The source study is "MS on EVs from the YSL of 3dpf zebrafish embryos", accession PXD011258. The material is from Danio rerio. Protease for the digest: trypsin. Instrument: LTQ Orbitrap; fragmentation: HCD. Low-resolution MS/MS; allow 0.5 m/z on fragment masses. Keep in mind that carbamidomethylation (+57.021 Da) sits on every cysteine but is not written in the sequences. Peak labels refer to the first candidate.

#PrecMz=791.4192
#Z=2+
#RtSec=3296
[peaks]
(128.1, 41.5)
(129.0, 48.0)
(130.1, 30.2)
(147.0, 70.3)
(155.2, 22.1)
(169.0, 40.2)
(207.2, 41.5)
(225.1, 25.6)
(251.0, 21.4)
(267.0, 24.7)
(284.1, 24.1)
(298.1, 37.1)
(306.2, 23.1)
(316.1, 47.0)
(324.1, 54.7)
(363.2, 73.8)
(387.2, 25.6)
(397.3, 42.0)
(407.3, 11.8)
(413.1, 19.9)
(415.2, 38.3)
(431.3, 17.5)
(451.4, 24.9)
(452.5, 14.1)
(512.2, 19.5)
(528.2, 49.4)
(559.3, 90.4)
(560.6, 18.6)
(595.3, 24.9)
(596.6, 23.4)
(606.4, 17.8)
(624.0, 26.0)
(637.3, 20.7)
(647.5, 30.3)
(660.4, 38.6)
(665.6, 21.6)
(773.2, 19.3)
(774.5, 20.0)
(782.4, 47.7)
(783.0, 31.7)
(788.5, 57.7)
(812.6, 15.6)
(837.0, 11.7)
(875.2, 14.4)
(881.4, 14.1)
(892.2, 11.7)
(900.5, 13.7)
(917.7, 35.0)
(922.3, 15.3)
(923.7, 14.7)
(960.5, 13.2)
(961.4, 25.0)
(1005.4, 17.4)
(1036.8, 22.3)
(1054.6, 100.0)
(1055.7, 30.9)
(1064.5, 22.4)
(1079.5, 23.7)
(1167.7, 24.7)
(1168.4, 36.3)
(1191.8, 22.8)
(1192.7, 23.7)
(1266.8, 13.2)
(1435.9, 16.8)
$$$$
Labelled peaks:
147.0 y1 +K
363.2 y3 +SE
559.3 y5 +PV
660.4 y6 +T
788.5 y7 +K
1054.6 y9 +HE
1167.7 y10 +L
1266.8 y11 +V
316.1 b2 +[Acetyl]-LC
415.2 b3 +V
528.2 b4 +L
922.3 b7 +HEK
129.0 y1-H2O
900.5 y8-NH3
298.1 b2-H2O
397.3 b3-H2O
128.1 a1
387.2 a3
637.3 a5
782.4 precursor-H2O^2+
1055.7 y9 isotope
Best candidate: [Acetyl]-LCVLHEKTPVSEK - 0.90
Theoretical neutral mass: 1580.8232 Da; Mass error: +0.4 ppm; Matched intensity: 48%; Backbone bonds with an ion: 8 of 12; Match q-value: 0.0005; Protein: Albumin (ALB, P02769); Protein positions: 483-495; Observed mass: 1580.824 Da; Residues the ladder does not order: L1-C2, H5-E6, P9-V10, S11-E12